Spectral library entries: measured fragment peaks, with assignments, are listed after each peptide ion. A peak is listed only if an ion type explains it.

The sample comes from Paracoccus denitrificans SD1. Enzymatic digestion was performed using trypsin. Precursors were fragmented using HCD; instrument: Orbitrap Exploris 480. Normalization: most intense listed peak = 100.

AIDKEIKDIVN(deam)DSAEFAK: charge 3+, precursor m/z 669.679
1) mass=147.113, abundance=10, id=y1
2) mass=157.133, abundance=62, id=a2
3) mass=185.128, abundance=17, id=b2
4) mass=201.123, abundance=12, id=y2-NH3
5) mass=218.150, abundance=10, id=y2
6) mass=229.118, abundance=7, id=int. ID
7) mass=244.129, abundance=14, id=int. DK
8) mass=300.155, abundance=6, id=b3
9) mass=357.213, abundance=6, id=int. IDK
10) mass=365.220, abundance=13, id=y3
11) mass=456.279, abundance=7, id=int. KDIV
12) mass=457.252, abundance=26, id=b8(2+)
13) mass=486.255, abundance=9, id=int. IDKE
14) mass=513.795, abundance=12, id=b9(2+)
15) mass=557.292, abundance=14, id=b5
16) mass=652.330, abundance=21, id=y6
17) mass=767.355, abundance=21, id=y7
18) mass=854.440, abundance=6, id=y15(2+)
19) mass=854.939, abundance=8, id=y15(2+) M+1
20) mass=882.383, abundance=100, id=y8
21) mass=895.491, abundance=7, id=b8-H2O
22) mass=911.956, abundance=21, id=y16(2+)
23) mass=913.500, abundance=12, id=b8
24) mass=981.451, abundance=41, id=y9
25) mass=1026.584, abundance=6, id=b9
26) mass=1094.527, abundance=7, id=y10
27) mass=1209.561, abundance=8, id=y11
Reliability: 99%

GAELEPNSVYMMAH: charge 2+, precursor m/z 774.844
1) mass=110.072, abundance=9, id=imm(H)
2) mass=129.066, abundance=50, id=b2
3) mass=156.077, abundance=24, id=y1
4) mass=201.087, abundance=11, id=int. AE
5) mass=212.103, abundance=11, id=int. PN
6) mass=215.139, abundance=16, id=int. EL-CO
7) mass=225.123, abundance=12, id=int. EL-H2O
8) mass=227.115, abundance=12, id=y2
9) mass=243.134, abundance=28, id=int. EL
10) mass=258.108, abundance=84, id=b3
11) mass=299.135, abundance=9, id=int. PNS
12) mass=343.198, abundance=16, id=a4
13) mass=358.154, abundance=14, id=y3
14) mass=371.192, abundance=22, id=b4
15) mass=398.204, abundance=8, id=int. PNSV
16) mass=472.240, abundance=13, id=a5
17) mass=489.194, abundance=19, id=y4
18) mass=500.234, abundance=14, id=b5
19) mass=525.230, abundance=19, id=y9(2+)
20) mass=652.257, abundance=26, id=y5
21) mass=692.304, abundance=11, id=int. PNSVYM
22) mass=751.324, abundance=8, id=y6
23) mass=838.363, abundance=13, id=y7
24) mass=952.404, abundance=8, id=y8
25) mass=1049.454, abundance=100, id=y9
26) mass=1160.480, abundance=8, id=y10-H2O
27) mass=1178.493, abundance=10, id=y10
Reliability: 99%

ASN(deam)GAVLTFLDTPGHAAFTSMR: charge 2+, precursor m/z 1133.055
1) mass=175.119, abundance=9, id=y1
2) mass=313.114, abundance=11, id=b4-H2O
3) mass=343.161, abundance=12, id=int. N(deam)GAV
4) mass=384.149, abundance=13, id=b5-H2O
5) mass=393.190, abundance=11, id=y3
6) mass=402.158, abundance=15, id=b5
7) mass=473.237, abundance=12, id=a6
8) mass=483.217, abundance=18, id=b6-H2O
9) mass=494.240, abundance=11, id=y4
10) mass=501.230, abundance=22, id=b6
11) mass=596.302, abundance=9, id=b7-H2O
12) mass=614.320, abundance=12, id=b7
13) mass=641.302, abundance=13, id=y5
14) mass=697.351, abundance=9, id=b8-H2O
15) mass=712.343, abundance=17, id=y6
16) mass=715.359, abundance=10, id=b8
17) mass=775.873, abundance=8, id=y14(2+)
18) mass=783.381, abundance=20, id=y7
19) mass=826.406, abundance=13, id=y15(2+)
20) mass=844.421, abundance=9, id=b9-H2O
21) mass=882.942, abundance=11, id=y16(2+)
22) mass=883.437, abundance=14, id=y16(2+) M+1
23) mass=920.440, abundance=9, id=y8
24) mass=932.468, abundance=10, id=y17(2+)
25) mass=996.508, abundance=10, id=y19(2+)
26) mass=1054.019, abundance=11, id=y20(2+)
27) mass=1074.515, abundance=100, id=y10
28) mass=1090.550, abundance=8, id=b11
29) mass=1124.044, abundance=9, id=prec-H2O(2+)
30) mass=1124.548, abundance=17, id=prec-NH3(2+)
31) mass=1175.563, abundance=63, id=y11
32) mass=1290.592, abundance=66, id=y12
33) mass=1403.675, abundance=50, id=y13
34) mass=1550.744, abundance=51, id=y14
35) mass=1651.795, abundance=67, id=y15
36) mass=1764.872, abundance=41, id=y16
Reliability: 98%